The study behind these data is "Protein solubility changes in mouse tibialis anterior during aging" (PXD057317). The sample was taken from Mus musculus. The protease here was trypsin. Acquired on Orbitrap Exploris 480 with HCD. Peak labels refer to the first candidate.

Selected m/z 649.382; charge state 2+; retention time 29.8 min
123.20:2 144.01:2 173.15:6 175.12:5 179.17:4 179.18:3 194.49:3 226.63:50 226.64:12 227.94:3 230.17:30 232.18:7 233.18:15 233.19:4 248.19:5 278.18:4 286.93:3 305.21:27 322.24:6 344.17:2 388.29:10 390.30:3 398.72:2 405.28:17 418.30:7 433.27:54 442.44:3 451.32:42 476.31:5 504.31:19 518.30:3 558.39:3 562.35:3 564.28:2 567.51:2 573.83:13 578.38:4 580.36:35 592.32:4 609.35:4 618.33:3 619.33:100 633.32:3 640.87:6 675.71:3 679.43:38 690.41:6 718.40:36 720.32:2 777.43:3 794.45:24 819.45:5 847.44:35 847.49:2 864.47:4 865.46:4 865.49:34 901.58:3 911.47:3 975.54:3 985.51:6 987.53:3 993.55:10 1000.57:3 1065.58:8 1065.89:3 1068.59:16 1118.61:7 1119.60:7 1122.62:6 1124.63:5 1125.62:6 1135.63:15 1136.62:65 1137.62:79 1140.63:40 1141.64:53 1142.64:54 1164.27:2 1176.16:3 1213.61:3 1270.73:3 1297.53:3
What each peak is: 305.21 whole tag | 405.28 a2 | 433.27 b2 | 451.32 y1 | 476.31 a3 | 504.31 b3 | 562.35 y2-H2O | 580.36 y2 | 619.33 b4 | 640.87 p-NH3(2+) | 679.43 y3 | 690.41 a5 | 718.40 b5 | 777.43 y4-NH3 | 794.45 y4 | 819.45 a6 | 847.44 b6 | 847.49 y5-H2O | 865.49 y5
Match: [TMTpro]-AGADVEK[TMTpro]
Posterior probability: 99%
Chemical formula: C44[13C]14H98N10[15N]4O18 | Share of listed intensity explained: 43% | Backbone bonds with an ion: 5 of 6 | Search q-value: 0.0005 | Source protein: Urocanate hydratase (Uroc1, Q8VC12) | Taxon: Mus musculus | Observed mass: 1296.749 Da | Stretches of unproven order: A1-G2